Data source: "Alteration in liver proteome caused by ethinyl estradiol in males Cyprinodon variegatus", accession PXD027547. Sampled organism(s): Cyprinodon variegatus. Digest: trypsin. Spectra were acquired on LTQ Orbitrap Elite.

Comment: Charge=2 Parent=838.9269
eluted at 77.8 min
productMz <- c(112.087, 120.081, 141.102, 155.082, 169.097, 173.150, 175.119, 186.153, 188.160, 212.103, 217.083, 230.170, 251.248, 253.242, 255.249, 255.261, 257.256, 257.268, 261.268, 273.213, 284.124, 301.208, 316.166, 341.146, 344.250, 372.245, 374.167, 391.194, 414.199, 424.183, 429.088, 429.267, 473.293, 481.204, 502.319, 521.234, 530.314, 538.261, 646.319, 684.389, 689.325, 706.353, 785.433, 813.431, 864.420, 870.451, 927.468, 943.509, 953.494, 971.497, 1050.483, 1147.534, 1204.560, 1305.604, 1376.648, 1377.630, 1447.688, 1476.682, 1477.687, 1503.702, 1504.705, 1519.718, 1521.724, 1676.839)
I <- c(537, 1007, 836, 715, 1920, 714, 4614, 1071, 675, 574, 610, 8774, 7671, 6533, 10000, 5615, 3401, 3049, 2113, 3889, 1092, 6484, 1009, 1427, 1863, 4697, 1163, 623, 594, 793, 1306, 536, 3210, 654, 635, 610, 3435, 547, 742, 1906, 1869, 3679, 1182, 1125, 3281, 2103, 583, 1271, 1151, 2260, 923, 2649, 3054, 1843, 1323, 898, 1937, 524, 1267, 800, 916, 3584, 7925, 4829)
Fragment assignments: 175.12 is y(1) +R; 391.19 is y(3) +SE; 538.26 is y(4) +F; 706.35 is y(6) +PA; 864.42 is y(8) +GT; 1050.48 is y(10) +GE; 1147.53 is y(11) +P; 1204.56 is y(12) +G; 1305.60 is y(13) +T; 1376.65 is y(14) +A; 301.21 is b(1) +(+229.16)-A; 372.25 is b(2) +A; 473.29 is b(3) +T; 530.31 is b(4) +G; 684.39 is b(6) +PG; 813.43 is b(7) +E; 870.45 is b(8) +G; 971.50 is b(9) +T; 374.17 is y(3)-17; 521.23 is y(4)-17; 689.33 is y(6)-17; 953.49 is b(9)-18; 273.21 is a(1); 344.25 is a(2); 502.32 is a(4); 785.43 is a(7); 943.51 is a(9); 1676.84 is precursor; 212.10 is GPG internal; 284.12 is PGE internal; 316.17 is PAF internal; 341.15 is GPGE internal; 112.09 is imm. R-17; 120.08 is imm. F; 230.17 is cleaved tag
Leading candidate: (+229.16)-AATGPGEGTPAFSER
Match probability: 99%
Calculated monoisotopic mass: 1675.8369 Da
Cleavages seen: 12 of 14